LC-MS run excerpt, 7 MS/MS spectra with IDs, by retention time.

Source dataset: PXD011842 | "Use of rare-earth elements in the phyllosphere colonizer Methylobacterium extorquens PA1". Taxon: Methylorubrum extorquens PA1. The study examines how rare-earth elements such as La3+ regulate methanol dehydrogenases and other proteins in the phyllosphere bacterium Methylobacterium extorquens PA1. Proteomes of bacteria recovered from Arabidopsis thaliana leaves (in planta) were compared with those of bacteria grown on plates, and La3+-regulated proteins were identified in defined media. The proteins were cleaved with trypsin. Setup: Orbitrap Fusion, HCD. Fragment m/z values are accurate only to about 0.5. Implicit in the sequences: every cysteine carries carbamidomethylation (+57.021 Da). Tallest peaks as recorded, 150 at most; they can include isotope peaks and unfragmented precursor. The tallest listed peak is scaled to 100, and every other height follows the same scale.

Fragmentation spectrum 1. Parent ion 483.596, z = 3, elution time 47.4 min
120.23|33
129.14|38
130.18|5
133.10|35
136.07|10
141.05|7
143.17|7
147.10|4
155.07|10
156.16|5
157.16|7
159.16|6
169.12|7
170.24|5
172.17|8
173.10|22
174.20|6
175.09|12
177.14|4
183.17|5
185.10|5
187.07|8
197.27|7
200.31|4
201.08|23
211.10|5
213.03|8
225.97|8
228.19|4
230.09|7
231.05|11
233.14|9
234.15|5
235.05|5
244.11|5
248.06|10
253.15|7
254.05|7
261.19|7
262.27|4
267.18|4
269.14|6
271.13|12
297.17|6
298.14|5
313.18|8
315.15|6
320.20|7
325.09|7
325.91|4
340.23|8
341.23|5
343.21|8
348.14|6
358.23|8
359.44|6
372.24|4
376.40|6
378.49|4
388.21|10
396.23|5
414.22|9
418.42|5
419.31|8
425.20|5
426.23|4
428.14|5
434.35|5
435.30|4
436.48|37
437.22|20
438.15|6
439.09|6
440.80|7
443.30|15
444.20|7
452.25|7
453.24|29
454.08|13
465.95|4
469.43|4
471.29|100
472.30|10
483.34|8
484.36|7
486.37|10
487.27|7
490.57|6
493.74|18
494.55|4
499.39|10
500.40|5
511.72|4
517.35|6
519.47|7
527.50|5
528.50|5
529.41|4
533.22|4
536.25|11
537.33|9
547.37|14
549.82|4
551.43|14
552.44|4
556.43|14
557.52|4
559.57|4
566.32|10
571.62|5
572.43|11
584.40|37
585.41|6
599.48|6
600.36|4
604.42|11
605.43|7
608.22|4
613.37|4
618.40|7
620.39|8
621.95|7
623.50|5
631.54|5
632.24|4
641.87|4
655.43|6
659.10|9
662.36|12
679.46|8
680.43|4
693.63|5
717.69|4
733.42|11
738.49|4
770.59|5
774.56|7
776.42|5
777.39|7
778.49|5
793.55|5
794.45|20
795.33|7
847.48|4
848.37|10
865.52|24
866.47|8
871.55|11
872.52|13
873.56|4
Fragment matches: 133.10: y1, 248.06: y2, 452.25: y4, 551.43: y5, 679.46: y6, 794.45: y7, 865.52: y8, 271.13: b3, 358.23: b4, 471.29: b5, 584.40: b6, 655.43: b7, 499.39: b10++, 659.10: b13++, 231.05: y2-NH3, 662.36: y6-NH3, 848.37: y8-NH3, 172.17: a2, 443.30: a5, 556.43: a6, 120.23: immonium F, 472.30: b5 13C, 552.44: y5 13C, 585.41: b6 13C, 680.43: y6 13C, 795.33: y7 13C, 866.47: y8 13C
Rank 1: KAASLLADKVGFDN (confidence 99%)

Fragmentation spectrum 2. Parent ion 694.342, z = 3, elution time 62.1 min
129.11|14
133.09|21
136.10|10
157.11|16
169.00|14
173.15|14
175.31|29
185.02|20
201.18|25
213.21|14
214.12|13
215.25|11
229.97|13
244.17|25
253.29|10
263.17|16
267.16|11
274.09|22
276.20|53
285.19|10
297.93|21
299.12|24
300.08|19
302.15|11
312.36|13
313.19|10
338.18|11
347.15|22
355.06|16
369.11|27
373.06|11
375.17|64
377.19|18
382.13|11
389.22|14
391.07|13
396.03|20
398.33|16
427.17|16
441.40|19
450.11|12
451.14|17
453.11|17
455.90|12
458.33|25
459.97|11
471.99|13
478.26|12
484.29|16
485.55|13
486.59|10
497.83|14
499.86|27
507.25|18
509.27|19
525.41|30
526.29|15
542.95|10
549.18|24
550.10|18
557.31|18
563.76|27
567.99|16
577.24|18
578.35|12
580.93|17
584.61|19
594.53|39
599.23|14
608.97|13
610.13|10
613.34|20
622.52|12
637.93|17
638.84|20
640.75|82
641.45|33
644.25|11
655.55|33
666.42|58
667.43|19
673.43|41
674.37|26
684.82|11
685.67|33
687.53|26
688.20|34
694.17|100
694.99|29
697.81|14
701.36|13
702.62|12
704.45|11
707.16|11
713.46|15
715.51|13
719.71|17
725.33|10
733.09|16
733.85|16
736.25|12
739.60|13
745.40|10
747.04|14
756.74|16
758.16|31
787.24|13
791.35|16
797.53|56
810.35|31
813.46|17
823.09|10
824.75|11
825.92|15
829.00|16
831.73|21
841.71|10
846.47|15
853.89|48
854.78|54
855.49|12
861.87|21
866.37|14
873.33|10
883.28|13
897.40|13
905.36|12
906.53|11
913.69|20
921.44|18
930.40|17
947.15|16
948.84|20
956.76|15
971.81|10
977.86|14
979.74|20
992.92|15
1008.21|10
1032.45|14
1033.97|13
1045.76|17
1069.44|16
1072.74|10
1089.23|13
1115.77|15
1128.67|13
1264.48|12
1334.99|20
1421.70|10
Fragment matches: 175.31: y1, 525.41: y4, 797.53: y16++, 853.89: y17++, 276.20: b2, 375.17: b3, 687.53: b7, 1128.67: b12, 133.09: a1, 641.45: y12++ or y19+++
Rank 1: CDVLGAAIDAAAPTDDPRPR (confidence 90%)

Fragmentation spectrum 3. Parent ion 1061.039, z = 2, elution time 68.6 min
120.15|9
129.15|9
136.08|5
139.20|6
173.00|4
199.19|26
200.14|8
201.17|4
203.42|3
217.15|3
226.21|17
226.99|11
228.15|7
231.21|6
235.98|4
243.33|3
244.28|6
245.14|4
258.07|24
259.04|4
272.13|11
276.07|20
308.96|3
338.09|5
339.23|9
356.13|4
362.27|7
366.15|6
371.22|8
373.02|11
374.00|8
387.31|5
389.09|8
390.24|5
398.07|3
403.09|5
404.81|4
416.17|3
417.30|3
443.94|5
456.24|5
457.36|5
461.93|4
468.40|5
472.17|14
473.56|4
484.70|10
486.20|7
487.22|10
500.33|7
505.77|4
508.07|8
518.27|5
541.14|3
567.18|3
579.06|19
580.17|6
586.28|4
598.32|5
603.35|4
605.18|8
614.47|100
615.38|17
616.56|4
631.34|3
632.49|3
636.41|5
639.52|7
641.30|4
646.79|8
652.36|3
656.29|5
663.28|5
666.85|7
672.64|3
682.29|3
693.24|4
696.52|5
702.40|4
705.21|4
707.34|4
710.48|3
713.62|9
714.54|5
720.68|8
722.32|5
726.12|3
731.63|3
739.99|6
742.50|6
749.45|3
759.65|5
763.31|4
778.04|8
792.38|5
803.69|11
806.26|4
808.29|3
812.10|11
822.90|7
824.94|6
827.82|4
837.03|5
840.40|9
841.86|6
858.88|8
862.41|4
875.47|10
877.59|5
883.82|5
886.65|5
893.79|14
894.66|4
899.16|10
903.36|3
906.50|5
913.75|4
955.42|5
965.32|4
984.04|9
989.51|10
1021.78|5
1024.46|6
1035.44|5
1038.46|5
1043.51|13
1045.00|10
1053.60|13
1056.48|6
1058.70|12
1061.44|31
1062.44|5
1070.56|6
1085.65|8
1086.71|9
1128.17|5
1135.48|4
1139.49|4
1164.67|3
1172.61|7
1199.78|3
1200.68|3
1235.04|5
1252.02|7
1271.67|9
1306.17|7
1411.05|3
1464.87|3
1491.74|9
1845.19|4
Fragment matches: 276.07: y2, 389.09: y3, 614.47: y5, 713.62: y6, 1085.65: y9, 356.13: b3, 631.34: b5, 129.15: y1-H2O, 258.07: y2-H2O, 371.22: y3-H2O, 500.33: y4-NH3, 339.23: b3-NH3, 199.19: a2, 456.24: a4, 603.35: a5, 120.15: immonium F, 136.08: immonium Y, 615.38: y5 13C
Rank 1: LIEQFGYANPM[+15.9949]QVPQIEK (confidence 99%)

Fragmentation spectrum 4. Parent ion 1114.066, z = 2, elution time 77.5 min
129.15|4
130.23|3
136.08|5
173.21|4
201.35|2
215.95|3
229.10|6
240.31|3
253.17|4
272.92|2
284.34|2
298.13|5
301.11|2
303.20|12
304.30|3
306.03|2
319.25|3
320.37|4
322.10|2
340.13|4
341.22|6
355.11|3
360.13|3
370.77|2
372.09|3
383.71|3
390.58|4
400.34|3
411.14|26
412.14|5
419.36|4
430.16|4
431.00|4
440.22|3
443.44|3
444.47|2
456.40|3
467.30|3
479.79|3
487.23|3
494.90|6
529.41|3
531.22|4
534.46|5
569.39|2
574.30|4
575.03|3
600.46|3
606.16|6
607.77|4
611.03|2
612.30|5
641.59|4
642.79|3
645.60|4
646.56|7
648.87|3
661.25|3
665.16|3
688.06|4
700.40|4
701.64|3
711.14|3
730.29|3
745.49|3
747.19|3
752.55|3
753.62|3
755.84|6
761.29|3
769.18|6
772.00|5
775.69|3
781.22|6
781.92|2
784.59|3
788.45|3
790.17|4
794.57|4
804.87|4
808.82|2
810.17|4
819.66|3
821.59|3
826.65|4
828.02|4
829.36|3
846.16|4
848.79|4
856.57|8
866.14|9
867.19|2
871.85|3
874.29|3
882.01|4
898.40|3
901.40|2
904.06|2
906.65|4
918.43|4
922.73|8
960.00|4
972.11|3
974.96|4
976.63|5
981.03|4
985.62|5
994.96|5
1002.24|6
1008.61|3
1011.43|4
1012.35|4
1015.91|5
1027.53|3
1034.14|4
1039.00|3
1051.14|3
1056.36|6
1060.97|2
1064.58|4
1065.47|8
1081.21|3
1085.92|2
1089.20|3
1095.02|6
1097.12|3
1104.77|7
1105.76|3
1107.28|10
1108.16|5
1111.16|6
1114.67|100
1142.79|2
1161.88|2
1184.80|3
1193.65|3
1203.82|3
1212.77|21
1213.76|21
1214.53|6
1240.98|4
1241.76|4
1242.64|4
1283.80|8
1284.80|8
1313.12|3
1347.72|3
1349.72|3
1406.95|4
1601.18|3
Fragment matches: 303.20: y2, 531.22: y4, 646.56: y5, 745.49: y6, 1212.77: y11, 1283.80: y12, 340.13: b3, 411.14: b4, 574.30: b5, 661.25: b6, 322.10: b3-H2O, 700.40: b7-H2O, 136.08: immonium Y, 412.14: b4 13C
Rank 1: [-17.0265]-QEVAYSGPEAPGTIVVDIDKR (confidence 99%)

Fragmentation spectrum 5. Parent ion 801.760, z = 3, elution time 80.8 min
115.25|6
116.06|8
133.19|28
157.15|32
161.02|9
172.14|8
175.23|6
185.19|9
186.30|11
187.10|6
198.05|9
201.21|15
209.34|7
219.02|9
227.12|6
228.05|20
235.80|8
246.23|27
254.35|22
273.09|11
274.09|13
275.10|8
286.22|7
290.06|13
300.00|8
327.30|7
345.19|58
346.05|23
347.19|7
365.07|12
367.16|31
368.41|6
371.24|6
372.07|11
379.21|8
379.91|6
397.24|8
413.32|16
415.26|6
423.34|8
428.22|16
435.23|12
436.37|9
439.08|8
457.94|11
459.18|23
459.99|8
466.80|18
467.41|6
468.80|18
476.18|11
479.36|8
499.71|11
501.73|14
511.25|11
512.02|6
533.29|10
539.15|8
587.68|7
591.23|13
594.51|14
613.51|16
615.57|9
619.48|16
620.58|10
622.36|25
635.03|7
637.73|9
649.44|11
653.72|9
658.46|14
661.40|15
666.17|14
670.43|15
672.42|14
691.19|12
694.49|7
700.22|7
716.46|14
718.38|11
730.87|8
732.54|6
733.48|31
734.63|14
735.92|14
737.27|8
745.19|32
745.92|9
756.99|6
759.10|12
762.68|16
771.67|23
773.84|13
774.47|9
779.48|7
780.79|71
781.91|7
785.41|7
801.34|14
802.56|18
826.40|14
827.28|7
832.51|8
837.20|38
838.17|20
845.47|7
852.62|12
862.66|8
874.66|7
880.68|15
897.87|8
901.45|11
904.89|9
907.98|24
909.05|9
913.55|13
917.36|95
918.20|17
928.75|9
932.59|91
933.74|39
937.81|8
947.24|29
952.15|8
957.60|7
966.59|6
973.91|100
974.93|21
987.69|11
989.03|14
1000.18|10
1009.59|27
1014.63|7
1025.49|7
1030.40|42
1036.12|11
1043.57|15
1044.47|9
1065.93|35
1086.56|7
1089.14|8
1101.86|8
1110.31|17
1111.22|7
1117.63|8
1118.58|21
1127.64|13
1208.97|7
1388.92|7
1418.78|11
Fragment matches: 175.23: y1, 435.23: y3, 932.59: y9, 1117.63: y11, 666.17: y13++, 694.49: y14++, 745.19: y15++, 780.79: y16++, 837.20: y17++, 917.36: y18++, 973.91: y19++, 1030.40: y20++, 1110.31: y21++, 185.19: b2, 345.19: b3, 594.51: b11++, 672.42: b13++, 1043.57: y10-NH3, 826.40: b7-H2O, 157.15: a2 or y1-H2O, 827.28: b7-H2O 13C, 933.74: y9 13C, 1044.47: y10-NH3 13C
Rank 1: ALCILCLATGNVGKPGTGANIFR (confidence 98%)

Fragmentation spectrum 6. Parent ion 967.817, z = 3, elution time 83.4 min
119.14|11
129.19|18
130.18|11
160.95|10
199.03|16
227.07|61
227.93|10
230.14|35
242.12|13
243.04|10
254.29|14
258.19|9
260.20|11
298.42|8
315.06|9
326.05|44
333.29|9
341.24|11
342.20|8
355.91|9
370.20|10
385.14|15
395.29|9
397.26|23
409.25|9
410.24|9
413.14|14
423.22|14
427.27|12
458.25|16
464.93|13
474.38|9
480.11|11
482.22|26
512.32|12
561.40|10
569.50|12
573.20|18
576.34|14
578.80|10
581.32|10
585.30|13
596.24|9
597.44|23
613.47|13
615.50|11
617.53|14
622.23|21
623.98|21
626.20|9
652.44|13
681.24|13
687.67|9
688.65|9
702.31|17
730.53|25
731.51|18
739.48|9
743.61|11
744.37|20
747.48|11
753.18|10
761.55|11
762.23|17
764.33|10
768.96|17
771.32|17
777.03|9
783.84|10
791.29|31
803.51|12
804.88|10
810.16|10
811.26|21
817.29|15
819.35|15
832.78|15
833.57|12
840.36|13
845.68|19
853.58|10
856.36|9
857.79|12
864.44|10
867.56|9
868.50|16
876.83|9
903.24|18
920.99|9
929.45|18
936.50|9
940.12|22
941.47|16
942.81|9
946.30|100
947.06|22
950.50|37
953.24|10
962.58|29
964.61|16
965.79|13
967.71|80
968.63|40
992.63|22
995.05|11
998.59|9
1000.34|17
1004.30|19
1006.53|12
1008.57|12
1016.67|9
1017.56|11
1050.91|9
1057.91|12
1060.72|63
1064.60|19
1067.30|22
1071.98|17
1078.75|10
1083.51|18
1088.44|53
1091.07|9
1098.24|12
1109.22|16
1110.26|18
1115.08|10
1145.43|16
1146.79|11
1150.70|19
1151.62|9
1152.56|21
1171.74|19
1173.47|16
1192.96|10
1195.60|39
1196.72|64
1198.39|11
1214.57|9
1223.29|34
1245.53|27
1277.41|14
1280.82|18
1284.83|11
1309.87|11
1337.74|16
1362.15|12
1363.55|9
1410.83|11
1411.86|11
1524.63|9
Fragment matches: 260.20: y2, 397.26: y3, 730.53: y6, 845.68: y7, 992.63: y8, 1152.56: y9, 1410.83: y11, 1145.43: y19++, 1195.60: y20++, 1245.53: y21++, 1309.87: y22++, 413.14: b4, 512.32: b5, 613.47: b6, 811.26: b15++, 1171.74: b21++, 1411.86: y11 13C
Rank 1: ADPEVTAVLKPEQIEECFDLGYHLK (confidence 99%)

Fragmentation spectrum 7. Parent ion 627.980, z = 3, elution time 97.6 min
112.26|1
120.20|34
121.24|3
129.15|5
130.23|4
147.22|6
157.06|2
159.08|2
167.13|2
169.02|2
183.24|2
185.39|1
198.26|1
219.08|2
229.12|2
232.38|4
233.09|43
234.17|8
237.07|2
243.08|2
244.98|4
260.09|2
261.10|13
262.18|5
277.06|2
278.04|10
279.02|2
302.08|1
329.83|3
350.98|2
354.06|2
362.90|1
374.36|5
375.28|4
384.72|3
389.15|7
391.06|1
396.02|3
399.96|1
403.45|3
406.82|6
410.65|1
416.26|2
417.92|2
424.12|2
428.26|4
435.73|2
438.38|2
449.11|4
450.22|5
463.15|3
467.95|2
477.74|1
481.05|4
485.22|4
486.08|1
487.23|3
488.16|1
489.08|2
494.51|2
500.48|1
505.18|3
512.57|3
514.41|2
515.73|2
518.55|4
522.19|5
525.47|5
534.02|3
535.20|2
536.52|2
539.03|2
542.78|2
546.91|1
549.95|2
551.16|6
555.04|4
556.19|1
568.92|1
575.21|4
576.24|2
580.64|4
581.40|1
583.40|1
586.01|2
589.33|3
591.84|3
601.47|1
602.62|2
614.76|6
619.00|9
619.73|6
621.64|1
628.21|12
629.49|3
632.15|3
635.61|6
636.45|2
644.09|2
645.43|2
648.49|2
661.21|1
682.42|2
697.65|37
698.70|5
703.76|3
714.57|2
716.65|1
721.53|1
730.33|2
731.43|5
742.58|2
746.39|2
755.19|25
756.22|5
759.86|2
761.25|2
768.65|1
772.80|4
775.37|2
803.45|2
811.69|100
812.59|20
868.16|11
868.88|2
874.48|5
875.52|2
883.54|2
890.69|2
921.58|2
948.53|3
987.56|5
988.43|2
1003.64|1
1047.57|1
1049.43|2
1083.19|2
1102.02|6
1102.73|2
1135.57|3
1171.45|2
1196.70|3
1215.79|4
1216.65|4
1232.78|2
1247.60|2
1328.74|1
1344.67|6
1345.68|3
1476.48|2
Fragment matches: 278.04: y2, 522.19: y4, 1049.43: y8, 697.65: y11++, 755.19: y12++, 811.69: y13++, 261.10: b2, 489.08: b4, 948.53: b8, 389.15: y3-H2O, 505.18: y4-NH3, 243.08: b2-H2O, 233.09: a2, 868.16: y14++ or b14++, 120.20: immonium F
Rank 1: FLLDMGRDWIIDEMK (confidence 99%)